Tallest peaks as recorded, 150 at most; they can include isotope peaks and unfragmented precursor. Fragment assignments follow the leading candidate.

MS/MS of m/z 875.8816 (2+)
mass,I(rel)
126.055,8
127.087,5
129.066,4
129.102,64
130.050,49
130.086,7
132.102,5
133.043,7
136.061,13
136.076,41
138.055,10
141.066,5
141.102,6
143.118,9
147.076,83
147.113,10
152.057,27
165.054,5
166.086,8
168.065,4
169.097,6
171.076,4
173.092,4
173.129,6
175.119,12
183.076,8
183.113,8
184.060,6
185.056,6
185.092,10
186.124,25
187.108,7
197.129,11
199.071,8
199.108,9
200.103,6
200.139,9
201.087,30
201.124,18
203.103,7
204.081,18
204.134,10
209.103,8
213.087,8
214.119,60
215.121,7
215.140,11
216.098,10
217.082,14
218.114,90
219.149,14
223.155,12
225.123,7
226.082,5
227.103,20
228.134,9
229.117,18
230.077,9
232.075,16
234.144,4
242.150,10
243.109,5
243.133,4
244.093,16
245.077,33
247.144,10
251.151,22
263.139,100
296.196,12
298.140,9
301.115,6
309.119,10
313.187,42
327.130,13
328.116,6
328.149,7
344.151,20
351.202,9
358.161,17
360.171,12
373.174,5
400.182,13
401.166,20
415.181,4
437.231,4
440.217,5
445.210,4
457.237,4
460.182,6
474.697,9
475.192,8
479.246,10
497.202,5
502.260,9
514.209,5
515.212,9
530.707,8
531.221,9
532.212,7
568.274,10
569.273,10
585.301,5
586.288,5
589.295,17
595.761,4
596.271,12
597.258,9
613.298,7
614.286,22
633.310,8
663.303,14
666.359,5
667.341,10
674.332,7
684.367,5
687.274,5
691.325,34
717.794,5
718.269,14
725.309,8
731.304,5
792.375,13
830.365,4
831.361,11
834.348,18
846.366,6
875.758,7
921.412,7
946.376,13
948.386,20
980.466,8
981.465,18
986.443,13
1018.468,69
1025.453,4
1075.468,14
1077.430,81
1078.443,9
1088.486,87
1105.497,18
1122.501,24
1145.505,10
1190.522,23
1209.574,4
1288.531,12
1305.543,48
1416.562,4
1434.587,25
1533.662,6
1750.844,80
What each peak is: y1-H2O (129.07), y1-NH3 (130.05), a1 (133.04), y1 (147.08), y2-H2O (200.10), y2-NH3 (201.09), a2 (204.08), y2 (218.11), b2 (232.08), internal-PDD (328.12), internal-ELD (358.16), b3 (360.17), internal-DEVA (415.18), b8 2+ (474.70), b9-NH3 2+ (530.71), b10 2+ (595.76), y6 (674.33), b6 (687.27), b12 2+ (717.79), internal-PDDFNE (718.27), b7 (834.35), b8 (948.39), b9 (1077.43), b10 (1190.52), b11 (1305.54), b12-H2O (1416.56), b12 (1434.59), b13 (1533.66)
Top hit: C(cam)AKPDDFNELDEVAQ
Confidence: confident
Alternative assignments: none in contention
Monoisotopic mass: 1749.7516 Da
Bond coverage: 11 of 14
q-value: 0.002
Stretches of unproven order: C1-A2, P4-D6

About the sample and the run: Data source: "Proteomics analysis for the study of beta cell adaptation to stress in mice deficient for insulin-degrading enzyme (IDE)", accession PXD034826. Sample origin: Mus musculus. Conditions of this sample: strain: NOD; material: pancreatic islets. Proteolysis was carried out with trypsin. Mass spectrometer: timsTOF. The software merged each recognised isotope cluster into one peak at charge 1.